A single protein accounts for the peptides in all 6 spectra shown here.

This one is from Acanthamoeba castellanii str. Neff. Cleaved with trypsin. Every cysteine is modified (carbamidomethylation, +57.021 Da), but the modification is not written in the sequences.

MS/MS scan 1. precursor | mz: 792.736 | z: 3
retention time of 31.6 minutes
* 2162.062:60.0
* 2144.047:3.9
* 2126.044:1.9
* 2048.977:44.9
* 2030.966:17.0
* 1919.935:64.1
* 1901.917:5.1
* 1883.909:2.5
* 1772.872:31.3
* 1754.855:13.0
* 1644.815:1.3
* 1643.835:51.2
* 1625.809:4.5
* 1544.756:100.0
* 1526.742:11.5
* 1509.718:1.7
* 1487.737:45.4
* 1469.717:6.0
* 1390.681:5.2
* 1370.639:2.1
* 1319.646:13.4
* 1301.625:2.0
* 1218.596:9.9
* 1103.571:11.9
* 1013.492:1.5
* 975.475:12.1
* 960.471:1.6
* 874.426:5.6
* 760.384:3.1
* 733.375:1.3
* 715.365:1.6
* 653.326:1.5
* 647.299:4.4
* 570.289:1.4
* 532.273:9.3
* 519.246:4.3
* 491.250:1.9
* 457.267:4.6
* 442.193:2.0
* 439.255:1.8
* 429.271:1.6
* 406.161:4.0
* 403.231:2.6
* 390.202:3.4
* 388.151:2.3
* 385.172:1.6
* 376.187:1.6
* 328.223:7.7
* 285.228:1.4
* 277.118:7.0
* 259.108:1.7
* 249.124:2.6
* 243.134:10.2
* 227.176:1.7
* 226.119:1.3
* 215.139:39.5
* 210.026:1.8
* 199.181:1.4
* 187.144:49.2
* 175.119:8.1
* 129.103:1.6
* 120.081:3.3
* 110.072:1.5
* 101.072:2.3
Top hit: TLLEFEVGPATDKTNLDELDR 0.99
Ion assignments:
| m/z | ion |
|---|---|
| 175.119 | y1 |
| 403.231 | y3 |
| 532.273 | y4 |
| 647.299 | y5 |
| 760.384 | y6 |
| 874.426 | y7 |
| 975.475 | y8 |
| 1103.571 | y9 |
| 1218.596 | y10 |
| 1319.646 | y11 |
| 1390.681 | y12 |
| 1487.737 | y13 |
| 1544.756 | y14 |
| 1643.835 | y15 |
| 1772.872 | y16 |
| 1919.935 | y17 |
| 960.471 | y17^2 |
| 2048.977 | y18 |
| 2162.062 | y19 |
| 215.139 | b2 |
| 328.223 | b3 |
| 457.267 | b4 |
| 733.375 | b6 |
| 1301.625 | y11-H2O |
| 1469.717 | y13-H2O |
| 1526.742 | y14-H2O |
| 1625.809 | y15-H2O |
| 1754.855 | y16-H2O |
| 1901.917 | y17-H2O |
| 2030.966 | y18-H2O |
| 2144.047 | y19-H2O |
| 439.255 | b4-H2O |
| 715.365 | b6-H2O |
| 187.144 | a2 |
| 429.271 | a4 |
| 199.181 | int LL-CO |
| 226.119 | int GPA |
| 227.176 | int LL |
| 243.134 | int LE |
| 249.124 | int EF-CO |
| 259.108 | int EF-H2O |
| 277.118 | int EF |
| 376.187 | int FEV |
| 385.172 | int PATD |
| 388.151 | int EFE-H2O |
| 390.202 | int LEF |
| 406.161 | int EFE |
| 519.246 | int LEFE |
| 120.081 | immonium F |

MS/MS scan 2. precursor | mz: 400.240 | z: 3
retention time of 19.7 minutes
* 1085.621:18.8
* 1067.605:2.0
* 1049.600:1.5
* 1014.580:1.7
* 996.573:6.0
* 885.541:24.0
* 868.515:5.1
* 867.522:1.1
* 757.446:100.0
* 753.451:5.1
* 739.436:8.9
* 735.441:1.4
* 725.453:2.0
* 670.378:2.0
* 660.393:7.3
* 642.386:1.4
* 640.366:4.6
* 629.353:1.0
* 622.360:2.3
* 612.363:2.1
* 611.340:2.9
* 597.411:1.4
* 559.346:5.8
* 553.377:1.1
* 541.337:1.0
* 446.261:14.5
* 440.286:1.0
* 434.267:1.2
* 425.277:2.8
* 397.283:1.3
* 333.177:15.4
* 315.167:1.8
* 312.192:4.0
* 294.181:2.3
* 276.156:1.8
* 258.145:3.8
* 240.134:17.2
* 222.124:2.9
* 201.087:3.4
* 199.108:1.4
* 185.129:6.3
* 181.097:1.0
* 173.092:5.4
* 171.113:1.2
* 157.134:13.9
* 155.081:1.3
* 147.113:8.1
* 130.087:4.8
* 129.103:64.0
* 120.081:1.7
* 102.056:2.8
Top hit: LAEKPTLLGEK 0.99
Ion assignments:
| m/z | ion |
|---|---|
| 147.113 | y1 |
| 276.156 | y2 |
| 333.177 | y3 |
| 446.261 | y4 |
| 559.346 | y5 |
| 660.393 | y6 |
| 757.446 | y7 |
| 885.541 | y8 |
| 1014.580 | y9 |
| 1085.621 | y10 |
| 185.129 | b2 |
| 640.366 | b6 |
| 753.451 | b7 |
| 129.103 | y1-H2O |
| 130.087 | y1-NH3 |
| 258.145 | y2-H2O |
| 315.167 | y3-H2O |
| 541.337 | y5-H2O |
| 642.386 | y6-H2O |
| 739.436 | y7-H2O |
| 868.515 | y8-NH3 |
| 434.267 | y8-H2O^2 |
| 996.573 | y9-H2O |
| 1067.605 | y10-H2O |
| 622.360 | b6-H2O |
| 735.441 | b7-H2O |
| 157.134 | a2 |
| 725.453 | a7 |
| 171.113 | int LG |
| 173.092 | int AE-CO |
| 181.097 | int PT-H2O |
| 199.108 | int PT |
| 201.087 | int AE |
| 294.181 | int PTL-H2O |
| 312.192 | int PTL |
| 425.277 | int PTLL |
| 440.286 | int KPTL |
| 611.340 | int PTLLGE |
| 102.056 | immonium E |

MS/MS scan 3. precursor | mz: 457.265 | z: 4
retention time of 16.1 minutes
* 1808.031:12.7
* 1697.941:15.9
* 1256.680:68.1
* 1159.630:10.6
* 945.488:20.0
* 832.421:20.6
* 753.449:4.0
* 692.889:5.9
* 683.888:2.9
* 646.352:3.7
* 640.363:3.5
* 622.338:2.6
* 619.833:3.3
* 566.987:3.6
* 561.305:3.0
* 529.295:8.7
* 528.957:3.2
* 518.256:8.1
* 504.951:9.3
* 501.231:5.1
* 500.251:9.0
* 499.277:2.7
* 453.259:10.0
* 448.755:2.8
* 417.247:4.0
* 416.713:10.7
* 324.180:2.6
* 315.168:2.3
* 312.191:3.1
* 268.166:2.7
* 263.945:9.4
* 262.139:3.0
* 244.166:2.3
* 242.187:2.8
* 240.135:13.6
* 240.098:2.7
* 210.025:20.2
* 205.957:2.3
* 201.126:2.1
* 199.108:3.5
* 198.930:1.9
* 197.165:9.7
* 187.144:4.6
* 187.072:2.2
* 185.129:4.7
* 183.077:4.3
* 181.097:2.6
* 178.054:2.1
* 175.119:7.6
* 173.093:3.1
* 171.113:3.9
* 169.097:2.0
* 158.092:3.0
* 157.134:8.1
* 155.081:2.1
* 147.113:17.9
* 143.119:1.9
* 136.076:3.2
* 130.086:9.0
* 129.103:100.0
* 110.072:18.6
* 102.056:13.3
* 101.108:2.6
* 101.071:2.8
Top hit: KLAEKPTLLGEKQQDK 0.99
Ion assignments:
| m/z | ion |
|---|---|
| 147.113 | y1 |
| 262.139 | y2 |
| 518.256 | y4 |
| 646.352 | y5 |
| 832.421 | y7 |
| 416.713 | y7^2 |
| 945.488 | y8 |
| 1159.630 | y10 |
| 1256.680 | y11 |
| 692.889 | y12^2 |
| 528.957 | y14^3 |
| 1697.941 | y15 |
| 242.187 | b2 |
| 129.103 | y1-H2O |
| 130.086 | y1-NH3 |
| 500.251 | y4-H2O |
| 501.231 | y4-NH3 |
| 315.168 | y5-NH3^2 |
| 619.833 | y11-H2O^2 |
| 683.888 | y12-H2O^2 |
| 101.108 | a1 |
| 143.119 | int LG-CO |
| 157.134 | int LA-CO |
| 171.113 | int LG |
| 181.097 | int PT-H2O |
| 185.129 | int LA |
| 187.072 | int GE |
| 199.108 | int PT |
| 312.191 | int PTL |
| 101.071 | immonium Q |
| 102.056 | immonium E |

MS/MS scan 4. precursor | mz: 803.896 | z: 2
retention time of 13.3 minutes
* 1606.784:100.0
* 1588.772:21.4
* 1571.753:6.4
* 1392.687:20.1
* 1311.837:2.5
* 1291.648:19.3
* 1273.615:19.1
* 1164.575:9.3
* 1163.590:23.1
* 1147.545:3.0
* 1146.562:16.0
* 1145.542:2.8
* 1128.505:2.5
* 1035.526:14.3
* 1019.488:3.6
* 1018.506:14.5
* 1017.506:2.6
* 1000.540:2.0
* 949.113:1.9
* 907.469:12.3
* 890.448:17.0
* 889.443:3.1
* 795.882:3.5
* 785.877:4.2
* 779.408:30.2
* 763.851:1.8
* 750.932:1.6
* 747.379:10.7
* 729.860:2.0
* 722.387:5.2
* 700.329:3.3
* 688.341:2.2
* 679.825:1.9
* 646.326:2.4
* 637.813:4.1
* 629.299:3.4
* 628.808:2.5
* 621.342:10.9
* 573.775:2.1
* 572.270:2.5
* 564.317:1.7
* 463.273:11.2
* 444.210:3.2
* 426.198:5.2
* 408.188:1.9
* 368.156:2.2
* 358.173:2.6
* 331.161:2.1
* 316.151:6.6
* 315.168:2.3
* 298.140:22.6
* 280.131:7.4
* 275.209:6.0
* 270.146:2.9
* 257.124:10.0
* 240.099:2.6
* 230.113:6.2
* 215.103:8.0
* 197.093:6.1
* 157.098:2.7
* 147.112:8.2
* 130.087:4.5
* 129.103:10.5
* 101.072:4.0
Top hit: [+42.0106]-ATTQQQQGTGTGMKK 0.99
Ion assignments:
| m/z | ion |
|---|---|
| 147.112 | y1 |
| 275.209 | y2 |
| 463.273 | y4 |
| 564.317 | y5 |
| 621.342 | y6 |
| 722.387 | y7 |
| 779.408 | y8 |
| 907.469 | y9 |
| 1035.526 | y10 |
| 1163.590 | y11 |
| 1291.648 | y12 |
| 646.326 | y12^2 |
| 1392.687 | y13 |
| 747.379 | y14^2 |
| 215.103 | b2 |
| 316.151 | b3 |
| 444.210 | b4 |
| 572.270 | b5 |
| 700.329 | b6 |
| 129.103 | y1-H2O |
| 130.087 | y1-NH3 |
| 890.448 | y9-NH3 |
| 1017.506 | y10-H2O |
| 1018.506 | y10-NH3 |
| 1146.562 | y11-NH3 |
| 573.775 | y11-NH3^2 |
| 637.813 | y12-NH3^2 |
| 688.341 | y13-NH3^2 |
| 197.093 | b2-H2O |
| 298.140 | b3-H2O |
| 426.198 | b4-H2O |
| 1606.784 | precursor |
| 230.113 | int TQ |
| 257.124 | int QQ |
| 331.161 | int TTQ |
| 358.173 | int TQQ |
| 101.072 | immonium Q |

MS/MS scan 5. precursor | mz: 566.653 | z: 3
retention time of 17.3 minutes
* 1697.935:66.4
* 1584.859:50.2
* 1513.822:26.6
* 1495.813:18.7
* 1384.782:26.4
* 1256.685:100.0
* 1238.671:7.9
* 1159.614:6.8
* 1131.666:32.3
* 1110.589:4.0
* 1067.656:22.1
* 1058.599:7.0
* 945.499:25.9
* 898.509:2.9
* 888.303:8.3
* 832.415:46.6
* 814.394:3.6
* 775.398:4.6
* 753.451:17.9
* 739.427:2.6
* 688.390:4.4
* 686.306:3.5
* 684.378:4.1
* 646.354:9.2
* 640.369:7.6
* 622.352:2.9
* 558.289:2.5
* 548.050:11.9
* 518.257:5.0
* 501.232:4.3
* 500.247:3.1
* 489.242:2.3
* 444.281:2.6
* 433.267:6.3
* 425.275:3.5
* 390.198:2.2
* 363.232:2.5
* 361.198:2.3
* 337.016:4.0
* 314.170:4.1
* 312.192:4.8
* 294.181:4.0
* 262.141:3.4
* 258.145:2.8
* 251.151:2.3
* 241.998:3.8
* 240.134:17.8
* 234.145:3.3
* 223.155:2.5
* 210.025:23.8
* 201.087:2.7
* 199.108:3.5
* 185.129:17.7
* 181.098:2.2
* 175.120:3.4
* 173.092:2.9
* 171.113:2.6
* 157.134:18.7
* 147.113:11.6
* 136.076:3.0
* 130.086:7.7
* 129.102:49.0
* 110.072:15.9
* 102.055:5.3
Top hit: LAEKPTLLGEKQQDK 0.99
Ion assignments:
| m/z | ion |
|---|---|
| 147.113 | y1 |
| 262.141 | y2 |
| 390.198 | y3 |
| 518.257 | y4 |
| 646.354 | y5 |
| 775.398 | y6 |
| 832.415 | y7 |
| 945.499 | y8 |
| 1256.685 | y11 |
| 1384.782 | y12 |
| 1513.822 | y13 |
| 1584.859 | y14 |
| 185.129 | b2 |
| 314.170 | b3 |
| 640.369 | b6 |
| 753.451 | b7 |
| 129.102 | y1-H2O |
| 130.086 | y1-NH3 |
| 500.247 | y4-H2O |
| 501.232 | y4-NH3 |
| 1238.671 | y11-H2O |
| 684.378 | y12-NH3^2 |
| 1495.813 | y13-H2O |
| 622.352 | b6-H2O |
| 157.134 | a2 |
| 1697.935 | precursor |
| 171.113 | int LG |
| 173.092 | int AE-CO |
| 181.098 | int PT-H2O |
| 199.108 | int PT |
| 201.087 | int AE |
| 240.134 | int EK-H2O |
| 258.145 | int EK |
| 294.181 | int PTL-H2O |
| 312.192 | int PTL |
| 425.275 | int PTLL |
| 102.055 | immonium E |

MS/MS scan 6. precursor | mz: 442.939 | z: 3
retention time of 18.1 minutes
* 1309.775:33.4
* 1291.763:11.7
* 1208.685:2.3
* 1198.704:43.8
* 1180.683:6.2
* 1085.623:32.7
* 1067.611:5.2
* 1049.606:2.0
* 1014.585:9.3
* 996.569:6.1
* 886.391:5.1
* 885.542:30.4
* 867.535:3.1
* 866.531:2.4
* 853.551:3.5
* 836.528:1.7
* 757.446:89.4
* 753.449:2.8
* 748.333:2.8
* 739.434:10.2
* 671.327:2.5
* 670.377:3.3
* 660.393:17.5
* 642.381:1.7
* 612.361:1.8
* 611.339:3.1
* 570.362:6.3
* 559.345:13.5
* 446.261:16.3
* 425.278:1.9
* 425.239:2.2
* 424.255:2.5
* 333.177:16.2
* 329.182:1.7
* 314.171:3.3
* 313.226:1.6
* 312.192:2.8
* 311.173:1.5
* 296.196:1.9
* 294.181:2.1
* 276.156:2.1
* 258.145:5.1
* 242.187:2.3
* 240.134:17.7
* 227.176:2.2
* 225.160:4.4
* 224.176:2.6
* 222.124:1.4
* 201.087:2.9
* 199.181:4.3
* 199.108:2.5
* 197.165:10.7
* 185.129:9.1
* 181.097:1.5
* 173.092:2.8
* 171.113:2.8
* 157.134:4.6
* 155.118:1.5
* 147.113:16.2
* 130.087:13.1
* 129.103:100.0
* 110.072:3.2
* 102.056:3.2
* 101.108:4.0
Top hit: KLAEKPTLLGEK 0.99
Ion assignments:
| m/z | ion |
|---|---|
| 147.113 | y1 |
| 276.156 | y2 |
| 333.177 | y3 |
| 446.261 | y4 |
| 559.345 | y5 |
| 660.393 | y6 |
| 757.446 | y7 |
| 885.542 | y8 |
| 1014.585 | y9 |
| 1085.623 | y10 |
| 1198.704 | y11 |
| 242.187 | b2 |
| 313.226 | b3 |
| 570.362 | b5 |
| 129.103 | y1-H2O |
| 130.087 | y1-NH3 |
| 258.145 | y2-H2O |
| 642.381 | y6-H2O |
| 739.434 | y7-H2O |
| 867.535 | y8-H2O |
| 996.569 | y9-H2O |
| 1067.611 | y10-H2O |
| 224.176 | b2-H2O |
| 225.160 | b2-NH3 |
| 296.196 | b3-NH3 |
| 424.255 | b4-H2O |
| 425.239 | b4-NH3 |
| 101.108 | a1 |
| 157.134 | int LA-CO |
| 171.113 | int LG |
| 173.092 | int AE-CO |
| 181.097 | int PT-H2O |
| 185.129 | int LA |
| 199.108 | int PT |
| 199.181 | int LL-CO |
| 201.087 | int AE |
| 227.176 | int LL |
| 294.181 | int PTL-H2O |
| 311.173 | int AEK-H2O |
| 312.192 | int PTL |
| 314.171 | int LAE |
| 329.182 | int AEK |
| 425.278 | int PTLL |
| 611.339 | int PTLLGE |
| 102.056 | immonium E |

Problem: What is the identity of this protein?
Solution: Uncharacterized protein (ACA1_311650, L8GUI6).

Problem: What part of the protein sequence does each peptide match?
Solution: ATTQQQQGTGTGMKK (2-16), KLAEKPTLLGEK (16-27), KLAEKPTLLGEKQQDK (16-31), LAEKPTLLGEK (17-27), LAEKPTLLGEKQQDK (17-31), TLLEFEVGPATDKTNLDELDR (38-58).

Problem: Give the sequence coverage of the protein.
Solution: Coverage 55% (51/93 residues).